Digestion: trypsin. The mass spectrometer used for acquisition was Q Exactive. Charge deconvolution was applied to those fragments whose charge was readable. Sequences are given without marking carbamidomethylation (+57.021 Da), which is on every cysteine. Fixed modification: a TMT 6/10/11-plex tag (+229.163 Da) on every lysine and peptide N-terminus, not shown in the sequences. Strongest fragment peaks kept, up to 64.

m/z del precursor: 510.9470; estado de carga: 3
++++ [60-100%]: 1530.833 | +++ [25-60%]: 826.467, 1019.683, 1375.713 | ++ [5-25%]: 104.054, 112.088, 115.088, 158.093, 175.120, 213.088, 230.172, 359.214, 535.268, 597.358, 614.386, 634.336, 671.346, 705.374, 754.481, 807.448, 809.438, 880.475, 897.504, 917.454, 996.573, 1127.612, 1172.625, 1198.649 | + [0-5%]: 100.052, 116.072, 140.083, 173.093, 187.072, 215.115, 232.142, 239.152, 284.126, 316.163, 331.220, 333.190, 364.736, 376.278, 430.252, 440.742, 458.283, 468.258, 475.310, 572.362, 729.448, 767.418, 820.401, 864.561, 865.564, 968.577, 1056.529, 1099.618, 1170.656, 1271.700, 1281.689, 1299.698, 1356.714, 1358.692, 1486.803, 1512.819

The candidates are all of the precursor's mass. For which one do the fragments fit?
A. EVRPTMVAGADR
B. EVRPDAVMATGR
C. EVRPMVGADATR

Select B (EVRPDAVMATGR). Matching b and y ions: 9 for A, 19 for B and 8 for C.

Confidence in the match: 99%
Annotation:
1530.833	precursor
826.467	b5
705.374	y7
535.268	y5
1172.625	y11
1127.612	b8
917.454	y9
175.120	y1
597.358	b3-NH3
614.386	b3
996.573	b7
359.214	b1
158.093	y1-NH3
230.172	cleaved tag
809.438	b5-NH3
1198.649	b9
112.088	immonium R-NH3
634.336	y6
897.504	b6
213.088	int. PD
104.054	immonium M
880.475	b6-NH3
1099.618	a8
458.283	b2
215.115	y2-NH3
968.577	a7
1170.656	a9
316.163	y3-NH3
284.126	int. PDA
331.220	a1
1281.689	b10-H2O
333.190	y3
1299.698	b10
820.401	y8
468.258	int. VRPD
1271.700	a10
232.142	y2
173.093	int. AT
1356.714	b11
1056.529	y10-NH3
187.072	int. DA
440.742	b6-NH3++